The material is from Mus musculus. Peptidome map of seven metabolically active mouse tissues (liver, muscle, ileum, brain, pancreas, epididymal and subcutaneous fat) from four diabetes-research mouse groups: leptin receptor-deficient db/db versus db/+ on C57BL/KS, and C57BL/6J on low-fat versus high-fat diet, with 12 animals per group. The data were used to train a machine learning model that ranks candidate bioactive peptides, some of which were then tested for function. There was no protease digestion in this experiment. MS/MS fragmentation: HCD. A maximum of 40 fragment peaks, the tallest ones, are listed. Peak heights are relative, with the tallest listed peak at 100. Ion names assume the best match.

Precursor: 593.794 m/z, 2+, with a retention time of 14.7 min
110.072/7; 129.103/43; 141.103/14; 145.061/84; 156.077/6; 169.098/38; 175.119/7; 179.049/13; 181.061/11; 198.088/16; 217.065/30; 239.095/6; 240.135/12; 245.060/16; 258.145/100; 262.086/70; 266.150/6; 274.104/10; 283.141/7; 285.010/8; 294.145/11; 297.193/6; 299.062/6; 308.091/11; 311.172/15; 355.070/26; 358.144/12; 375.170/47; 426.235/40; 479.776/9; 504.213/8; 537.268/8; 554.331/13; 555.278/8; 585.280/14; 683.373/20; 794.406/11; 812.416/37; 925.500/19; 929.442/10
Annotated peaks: 141.103 internal-PA-CO; 169.098 internal-PA; 198.088 b2-CH4SO; 240.135 y3-H2O; 245.060 b2-NH3; 258.145 y3; 262.086 b2; 266.150 internal-PAP; 297.193 internal-KPA; 311.172 y4-H2O; 358.144 b3-NH3; 375.170 b3; 426.235 y5; 504.213 b4; 554.331 y6; 585.280 prec-NH3++; 683.373 y7; 794.406 y8-H2O; 812.416 y8; 925.500 y9; 929.442 b8
Candidates:
- M(ox)NLEEKPAPAA (0.99)
Mods: oxidation on M1 | Theoretical neutral mass: 1185.5700 Da | Explained intensity: 63% | Cleavages seen: 6 of 10 | Species: Mus musculus | Precursor neutral mass: 1185.573 Da | Order not shown by the fragments: M1-N2, P7-A8, P9-A11